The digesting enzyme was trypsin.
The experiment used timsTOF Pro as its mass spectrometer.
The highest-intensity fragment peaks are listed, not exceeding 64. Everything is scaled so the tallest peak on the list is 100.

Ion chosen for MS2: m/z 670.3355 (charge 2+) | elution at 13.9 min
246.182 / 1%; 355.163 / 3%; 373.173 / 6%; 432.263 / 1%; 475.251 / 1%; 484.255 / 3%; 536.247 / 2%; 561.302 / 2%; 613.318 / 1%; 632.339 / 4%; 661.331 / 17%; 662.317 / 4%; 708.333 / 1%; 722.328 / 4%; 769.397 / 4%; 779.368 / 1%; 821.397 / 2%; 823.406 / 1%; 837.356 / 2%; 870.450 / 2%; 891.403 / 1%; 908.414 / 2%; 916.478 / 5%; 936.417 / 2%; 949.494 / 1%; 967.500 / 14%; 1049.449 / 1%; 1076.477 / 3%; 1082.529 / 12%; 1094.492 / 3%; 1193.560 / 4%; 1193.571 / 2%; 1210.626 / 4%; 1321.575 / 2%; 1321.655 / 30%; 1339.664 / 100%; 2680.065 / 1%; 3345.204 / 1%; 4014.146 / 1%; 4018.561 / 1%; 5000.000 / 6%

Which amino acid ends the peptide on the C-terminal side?
Lysine (K).

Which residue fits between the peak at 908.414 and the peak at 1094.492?
Subtraction gives 186.078, which matches the residue mass of tryptophan (W) (186.079).

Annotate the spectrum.
246.182 -> y2, 355.163 -> b3-H2O, 373.173 -> b3, 432.263 -> y3, 475.251 -> y8-H2O 2+, 484.255 -> y8 2+, 536.247 -> internal PTHAE, 561.302 -> y4, 632.339 -> y5, 661.331 -> parent-H2O 2+, 708.333 -> b6, 722.328 -> internal PTHAEW, 769.397 -> y6, 779.368 -> b7, 870.450 -> y7, 908.414 -> b8, 949.494 -> y8-H2O, 967.500 -> y8, 1076.477 -> b9-H2O, 1082.529 -> y9, 1094.492 -> b9, 1193.560 -> b10, 1210.626 -> y10, 1339.664 -> parent

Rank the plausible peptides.
* EKDPTHAEWVK | 99%